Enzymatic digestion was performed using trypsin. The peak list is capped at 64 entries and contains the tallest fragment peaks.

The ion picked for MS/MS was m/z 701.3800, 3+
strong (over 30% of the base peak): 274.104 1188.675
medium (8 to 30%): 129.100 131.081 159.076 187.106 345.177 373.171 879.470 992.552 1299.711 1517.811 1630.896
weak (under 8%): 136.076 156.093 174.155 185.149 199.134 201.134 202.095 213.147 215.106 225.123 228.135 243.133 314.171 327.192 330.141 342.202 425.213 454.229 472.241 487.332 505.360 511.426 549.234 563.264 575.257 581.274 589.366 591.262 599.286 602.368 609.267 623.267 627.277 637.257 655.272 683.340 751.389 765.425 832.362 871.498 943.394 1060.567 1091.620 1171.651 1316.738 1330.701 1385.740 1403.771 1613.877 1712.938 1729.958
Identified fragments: y4 (487.33), y5 +D (602.37), y6 +Y (765.43), y7 +N (879.47), y8 +L (992.55), y9 +V (1091.62), y10 +P (1188.68), y11 +Q (1316.74), y12 +S (1403.77), y13 +N (1517.81), y14 +L (1630.90), y15 +V (1729.96), b2 +SA (159.08), b3 +D (274.10), b4 +V (373.17), b5 +V (472.24), y10-NH3 (1171.65), y11-NH3 (1299.71), y12-H2O (1385.74), y14-NH3 (1613.88), y15-NH3 (1712.94), b5-H2O (454.23), a2 (131.08), a4 (345.18), internal LN (228.14), internal DVV (314.17), internal NSQ (330.14), imm. Y (136.08)
Top candidate: SADVVLNSQPVLNYDALRK (confidence 99%)
Elemental formula: C92H152N26O30
Calculated monoisotopic mass: 2101.1168 Da
Matched intensity: 70%
Cleavages seen: 14 of 18
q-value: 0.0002
Observed mass: 2101.118 Da
Order taken from the database: S1-A2, A16-K19